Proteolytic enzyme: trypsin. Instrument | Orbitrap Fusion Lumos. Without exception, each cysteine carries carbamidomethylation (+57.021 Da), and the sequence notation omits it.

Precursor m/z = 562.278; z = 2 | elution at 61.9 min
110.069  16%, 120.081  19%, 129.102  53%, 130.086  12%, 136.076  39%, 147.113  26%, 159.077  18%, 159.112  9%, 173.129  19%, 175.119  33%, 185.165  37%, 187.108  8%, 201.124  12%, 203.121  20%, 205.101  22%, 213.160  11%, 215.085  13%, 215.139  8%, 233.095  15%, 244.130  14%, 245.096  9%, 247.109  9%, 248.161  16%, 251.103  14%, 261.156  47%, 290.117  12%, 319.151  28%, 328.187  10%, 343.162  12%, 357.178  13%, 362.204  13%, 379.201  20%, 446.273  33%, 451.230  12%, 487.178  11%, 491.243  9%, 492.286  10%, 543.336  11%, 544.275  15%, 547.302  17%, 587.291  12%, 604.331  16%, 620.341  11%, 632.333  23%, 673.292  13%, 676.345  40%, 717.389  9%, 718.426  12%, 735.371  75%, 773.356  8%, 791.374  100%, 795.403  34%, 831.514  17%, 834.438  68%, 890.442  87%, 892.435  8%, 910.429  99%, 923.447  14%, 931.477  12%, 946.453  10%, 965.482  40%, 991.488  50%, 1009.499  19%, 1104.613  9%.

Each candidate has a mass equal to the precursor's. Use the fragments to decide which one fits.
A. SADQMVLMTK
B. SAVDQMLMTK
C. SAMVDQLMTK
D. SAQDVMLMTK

Result: C, SAMVDQLMTK. Matched b and y ion counts: 6 for A, 6 for B, 10 for C and 6 for D.

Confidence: 99%
Marked peaks: 735.371 (y6); 834.438 (y7); 129.102 (y1-H2O); 965.482 (y8); 147.113 (y1); 379.201 (y3); 159.077 (b2); 248.161 (y2); 357.178 (internal-DQL); 343.162 (internal-VDQ); 130.086 (y1-NH3); 290.117 (b3); 620.341 (y5); 492.286 (y4)